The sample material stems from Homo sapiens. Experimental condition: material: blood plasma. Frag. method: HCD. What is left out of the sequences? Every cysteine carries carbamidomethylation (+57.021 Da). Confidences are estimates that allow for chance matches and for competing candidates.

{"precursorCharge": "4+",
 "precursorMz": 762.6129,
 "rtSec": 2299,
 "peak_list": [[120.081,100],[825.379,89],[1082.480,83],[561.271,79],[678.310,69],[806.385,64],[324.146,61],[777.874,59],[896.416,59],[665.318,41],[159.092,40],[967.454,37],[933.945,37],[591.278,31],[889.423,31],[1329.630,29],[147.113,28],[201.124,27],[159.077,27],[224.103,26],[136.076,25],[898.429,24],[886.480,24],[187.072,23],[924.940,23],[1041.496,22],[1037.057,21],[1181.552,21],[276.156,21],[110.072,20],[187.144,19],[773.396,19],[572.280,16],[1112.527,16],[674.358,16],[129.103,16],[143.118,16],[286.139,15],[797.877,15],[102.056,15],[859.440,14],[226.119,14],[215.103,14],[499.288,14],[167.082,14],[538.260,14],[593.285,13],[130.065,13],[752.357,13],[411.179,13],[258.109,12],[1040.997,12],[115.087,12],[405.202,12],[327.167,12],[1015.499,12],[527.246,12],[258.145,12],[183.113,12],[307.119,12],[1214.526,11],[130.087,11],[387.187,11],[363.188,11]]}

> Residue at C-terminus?
It is lysine (K).

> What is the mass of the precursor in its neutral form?
A neutral mass of 3046.422 Da follows from (m/z − 1.00728) × 4.

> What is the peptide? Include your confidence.
WHSWPIAHQWPQGPSAVDAAFSWEEK - 99%

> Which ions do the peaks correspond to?
120.08: imm(F), 825.38: y6+, 1082.48: y9+, 678.31: y5+, 806.39: b13++, 324.15: b2+, 777.87: b12++, 896.42: y7+, 665.32: b10++, 159.09: imm(W), 967.45: y8+, 933.95: b16++, 591.28: y4+, 889.42: b15-H2O++, 1329.63: b10+, 147.11: y1+, 159.08: int. SA, 898.43: b15++, 187.07: int. DA, 924.94: b16-H2O++, 1041.50: b18++ isotope, 1181.55: y10+, 276.16: y2+, 110.07: imm(H), 572.28: b9++, 129.10: y1-H2O+, 286.14: int. AVD, 797.88: b13-NH3++, 102.06: imm(E), 226.12: int. PQ, 215.10: int. VD, 538.26: int. PQGPSA, 411.18: b3+, 258.11: int. DAA, 1041.00: b18++, 405.20: y3+, 1015.50: b8+, 258.15: y2-H2O+, 130.09: y1-NH3+, 387.19: y3-H2O+

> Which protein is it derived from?
Hemopexin (HPX, P02790), residues 292 to 317.

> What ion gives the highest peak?
m/z 120.081: imm(F), the immonium ion of phenylalanine.